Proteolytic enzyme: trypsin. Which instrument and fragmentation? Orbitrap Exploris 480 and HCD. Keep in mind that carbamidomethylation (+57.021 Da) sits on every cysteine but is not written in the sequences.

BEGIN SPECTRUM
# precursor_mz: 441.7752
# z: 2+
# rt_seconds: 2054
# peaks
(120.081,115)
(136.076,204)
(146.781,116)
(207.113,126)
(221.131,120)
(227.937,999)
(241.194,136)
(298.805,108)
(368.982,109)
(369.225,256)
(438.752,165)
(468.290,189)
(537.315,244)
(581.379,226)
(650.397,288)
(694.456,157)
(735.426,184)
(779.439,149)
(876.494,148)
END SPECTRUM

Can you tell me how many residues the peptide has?
Length: 8 residues.

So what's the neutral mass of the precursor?
First m/z − 1.00728, then × 2: 881.536 Da.

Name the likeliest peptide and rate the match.
STLLVPPR (secure)

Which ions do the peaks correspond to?
369.23 → y(3)
468.29 → y(4)
581.38 → y(5)
694.46 → y(6)
Probably co-isolated: SNTFPELAYRK, charge 3, m/z 442.57; its peaks: y(4) 537.32, y(5) 650.40, y(6) 779.44, y(7) 876.49